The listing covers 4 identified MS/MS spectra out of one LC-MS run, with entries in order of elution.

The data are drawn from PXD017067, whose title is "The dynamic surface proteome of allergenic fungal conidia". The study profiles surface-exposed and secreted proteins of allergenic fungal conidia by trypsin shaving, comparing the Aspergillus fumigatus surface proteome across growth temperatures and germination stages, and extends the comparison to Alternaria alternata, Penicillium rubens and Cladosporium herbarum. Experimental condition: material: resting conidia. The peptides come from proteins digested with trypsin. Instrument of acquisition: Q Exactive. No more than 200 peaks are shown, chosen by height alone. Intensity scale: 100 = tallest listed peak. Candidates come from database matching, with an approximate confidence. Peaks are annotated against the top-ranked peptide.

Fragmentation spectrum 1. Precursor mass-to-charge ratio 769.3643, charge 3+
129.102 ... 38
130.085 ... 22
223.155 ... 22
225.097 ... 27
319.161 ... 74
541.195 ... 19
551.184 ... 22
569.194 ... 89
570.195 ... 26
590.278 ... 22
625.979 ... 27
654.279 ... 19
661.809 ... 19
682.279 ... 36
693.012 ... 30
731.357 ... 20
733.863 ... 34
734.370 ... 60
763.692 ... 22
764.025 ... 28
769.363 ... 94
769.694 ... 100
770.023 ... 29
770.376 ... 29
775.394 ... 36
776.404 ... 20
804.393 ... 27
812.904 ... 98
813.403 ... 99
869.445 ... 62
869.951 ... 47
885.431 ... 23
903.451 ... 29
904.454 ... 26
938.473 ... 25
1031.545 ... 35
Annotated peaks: 319.161 -> y3+ | 590.278 -> y6+ | 775.394 -> y8+ | 903.451 -> y9+ | 1031.545 -> y10+ | 733.863 -> y14++ | 812.904 -> y16++ | 869.445 -> y17++ | 569.194 -> b6+ | 682.279 -> b7+ | 129.102 -> y1-H2O+ | 130.085 -> y1-NH3+ | 804.393 -> y16-NH3++ | 551.184 -> b6-H2O+ | 541.195 -> a6+ | 654.279 -> a7+ | 763.692 -> prec-NH3+++ | 769.363 -> prec+++ | 225.097 -> internal SH | 570.195 -> b6+ isotope | 734.370 -> y14++ isotope | 764.025 -> prec-NH3+++ isotope | 769.694 -> prec+++ isotope | 770.023 -> prec+++ 2nd isotope | 776.404 -> y8+ isotope | 813.403 -> y16++ isotope | 869.951 -> y17++ isotope | 904.454 -> y9+ isotope
Suggested sequence: DDGGSHIGTPNSHKQGKAAEGDK
How sure: 0.90
Close rivals: nothing close
Modified residues: none
Calculated mass: 2305.0683 Da
Mass error: +1.2 ppm
From protein: GPI anchored protein, putative (AFUA_4G09600, Q4WPK6)
Residues: 468-490

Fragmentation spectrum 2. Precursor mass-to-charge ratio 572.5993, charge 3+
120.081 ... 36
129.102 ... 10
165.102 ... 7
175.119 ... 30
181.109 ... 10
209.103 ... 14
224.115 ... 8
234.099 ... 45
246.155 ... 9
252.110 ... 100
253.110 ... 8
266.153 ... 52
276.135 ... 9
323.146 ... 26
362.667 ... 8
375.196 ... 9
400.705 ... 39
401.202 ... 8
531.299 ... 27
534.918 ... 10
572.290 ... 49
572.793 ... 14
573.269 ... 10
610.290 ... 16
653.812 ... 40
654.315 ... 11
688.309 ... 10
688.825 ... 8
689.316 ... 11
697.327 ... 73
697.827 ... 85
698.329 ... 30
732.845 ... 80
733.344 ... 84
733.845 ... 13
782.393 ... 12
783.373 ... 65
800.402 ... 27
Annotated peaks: 175.119 -> y1+ | 246.155 -> y2+ | 531.299 -> y4+ | 266.153 -> y4++ | 800.402 -> y7+ | 400.705 -> y7++ | 610.290 -> y11++ | 653.812 -> y12++ | 697.327 -> y13++ | 732.845 -> y14++ | 252.110 -> b3+ | 323.146 -> b4+ | 782.393 -> y7-H2O+ | 783.373 -> y7-NH3+ | 234.099 -> b3-H2O+ | 224.115 -> a3+ | 181.109 -> internal HA-CO | 209.103 -> internal HA | 276.135 -> internal FQ | 120.081 -> imm F | 253.110 -> b3+ isotope | 654.315 -> y12++ isotope | 697.827 -> y13++ isotope | 698.329 -> y13++ 2nd isotope | 733.344 -> y14++ isotope | 733.845 -> y14++ 2nd isotope
Suggested sequence: GGHASSGSFQPGDERAR
How sure: 0.99
Close rivals: nothing close
Modified residues: none
Calculated mass: 1714.7772 Da
Mass error: -0.6 ppm
From protein: Conidiation-specific protein (Con-10), putative (AFUA_6G03210, Q4WD20)
Residues: 49-65

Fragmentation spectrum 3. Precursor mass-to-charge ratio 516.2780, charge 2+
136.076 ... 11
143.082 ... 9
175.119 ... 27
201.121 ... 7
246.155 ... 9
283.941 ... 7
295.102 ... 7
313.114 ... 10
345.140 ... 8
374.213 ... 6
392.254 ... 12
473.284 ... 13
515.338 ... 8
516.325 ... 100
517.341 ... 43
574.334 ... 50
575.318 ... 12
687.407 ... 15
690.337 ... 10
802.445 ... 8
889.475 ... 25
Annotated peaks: 175.119 -> y1+ | 246.155 -> y2+ | 374.213 -> y3+ | 473.284 -> y4+ | 574.334 -> y5+ | 687.407 -> y6+ | 802.445 -> y7+ | 889.475 -> y8+ | 143.082 -> b2+ | 345.140 -> b4+
Suggested sequence: AASDITVQAR
How sure: 0.99
Close rivals: nothing close
Modified residues: none
Calculated mass: 1030.5407 Da
Mass error: +0.7 ppm
From protein: Alpha-1,2-mannosidase family protein, putative (AFUA_1G10790, Q4WT26)
Residues: 268-277

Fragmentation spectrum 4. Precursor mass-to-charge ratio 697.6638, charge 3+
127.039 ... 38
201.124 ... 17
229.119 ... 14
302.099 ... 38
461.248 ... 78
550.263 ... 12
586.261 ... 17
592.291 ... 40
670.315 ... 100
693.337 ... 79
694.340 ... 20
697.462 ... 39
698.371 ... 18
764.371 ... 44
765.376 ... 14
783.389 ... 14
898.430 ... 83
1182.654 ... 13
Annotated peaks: 461.248 -> y4+ | 592.291 -> y5+ | 693.337 -> y6+ | 764.371 -> y7+ | 229.119 -> b2+ | 898.430 -> b8+ | 201.124 -> a2+ | 670.315 -> internal PRVDSD | 694.340 -> y6+ isotope | 765.376 -> y7+ isotope
Suggested sequence: LDPRVDSDLDNSATMGTQR
How sure: 0.90
Close rivals: nothing close
Modified residues: none
Calculated mass: 2089.9698 Da
Mass error: -0.1 ppm
From protein: Cell surface protein, putative (AFUA_4G00860, Q4W9A9)
Residues: 226-244